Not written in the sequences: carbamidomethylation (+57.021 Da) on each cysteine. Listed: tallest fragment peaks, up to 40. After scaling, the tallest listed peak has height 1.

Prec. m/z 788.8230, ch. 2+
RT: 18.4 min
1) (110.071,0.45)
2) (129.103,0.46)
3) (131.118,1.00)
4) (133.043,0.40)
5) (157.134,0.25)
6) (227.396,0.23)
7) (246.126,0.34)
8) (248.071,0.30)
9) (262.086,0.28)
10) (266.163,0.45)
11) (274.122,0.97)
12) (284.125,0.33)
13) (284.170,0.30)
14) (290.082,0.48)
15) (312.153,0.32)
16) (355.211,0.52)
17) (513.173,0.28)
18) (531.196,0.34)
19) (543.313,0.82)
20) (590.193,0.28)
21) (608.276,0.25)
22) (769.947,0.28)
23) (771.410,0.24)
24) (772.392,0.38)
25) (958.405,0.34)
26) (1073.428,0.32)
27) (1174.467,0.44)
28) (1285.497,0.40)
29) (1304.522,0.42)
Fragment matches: {"284.17": "y2 +HK", "355.21": "y3 +A", "958.41": "y8", "1073.43": "y9 +D", "1174.47": "y10 +T", "274.12": "b2 +LC", "129.10": "y1-H2O", "266.16": "y2-H2O", "1285.50": "y11-H2O", "246.13": "a2", "110.07": "Imm-H", "133.04": "Imm-C(cam)"}
Top hit: LCETDNDDCVAHK (0.99)
Molecular formula: C61H97N19O26S2
Calculated monoisotopic mass: 1575.6294 Da
Precursor error: +1.3 ppm
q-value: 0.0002
Protein: Slit homolog 3 protein (SLIT3, O75094)
Protein's organism: Homo sapiens
Precursor neutral mass: 1575.631 Da
Order not shown by the fragments: L1-C2, N6-V10, H12-K13

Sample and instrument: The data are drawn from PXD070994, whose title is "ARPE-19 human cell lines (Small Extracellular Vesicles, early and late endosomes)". organism=Homo sapiens. Recorded for this sample: strain: ARPE-19; material: late endosomes; genotype: wild type. The protease used was trypsin. Which instrument? Q Exactive HF.